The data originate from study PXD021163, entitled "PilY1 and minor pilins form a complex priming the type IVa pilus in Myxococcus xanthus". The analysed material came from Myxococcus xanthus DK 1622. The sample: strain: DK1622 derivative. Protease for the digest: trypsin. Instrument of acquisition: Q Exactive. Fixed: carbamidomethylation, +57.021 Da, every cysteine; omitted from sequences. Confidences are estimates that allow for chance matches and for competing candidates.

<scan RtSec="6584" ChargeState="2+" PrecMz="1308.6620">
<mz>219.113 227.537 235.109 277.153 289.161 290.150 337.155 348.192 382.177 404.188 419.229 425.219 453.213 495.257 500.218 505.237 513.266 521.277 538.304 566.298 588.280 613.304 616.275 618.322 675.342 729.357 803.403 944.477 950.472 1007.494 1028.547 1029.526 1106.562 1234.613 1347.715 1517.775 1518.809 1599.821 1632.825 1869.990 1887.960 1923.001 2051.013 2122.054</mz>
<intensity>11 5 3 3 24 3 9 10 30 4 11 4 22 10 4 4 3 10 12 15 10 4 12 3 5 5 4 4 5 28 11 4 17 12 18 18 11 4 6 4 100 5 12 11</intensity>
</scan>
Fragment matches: 289.161 y(2) | 404.188 y(3) | 505.237 y(4) | 618.322 y(5) | 675.342 y(6) | 803.403 y(7) | 950.472 y(8) | 1007.494 y(9) | 1106.562 y(10) | 1234.613 y(11) | 1347.715 y(12) | 1632.825 y(15) | 1887.960 y(18) | 944.477 y(18)++ | 2051.013 y(19) | 2122.054 y(20) | 219.113 b(2) | 382.177 b(3) | 495.257 b(4) | 566.298 b(5) | 729.357 b(6) | 538.304 a(5) | 235.109 int AY | 277.153 int YI | 348.192 int AYI | 419.229 int AYIA
Shortlist: {"FAYIAYPSADGILQVGFQGLTDNR": "99%"}
Monoisotopic mass: 2615.3020 Da
Mass error: +2.8 ppm
Backbone bonds with an ion: 17 of 23
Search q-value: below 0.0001
Protein: Lipoprotein (MXAN_3103, Q1D7R7)
Residues: 661-684
Taxon: Myxococcus xanthus
Residues whose order the peaks leave open: F1-A2, P7-A9, D10-I12, N23-R24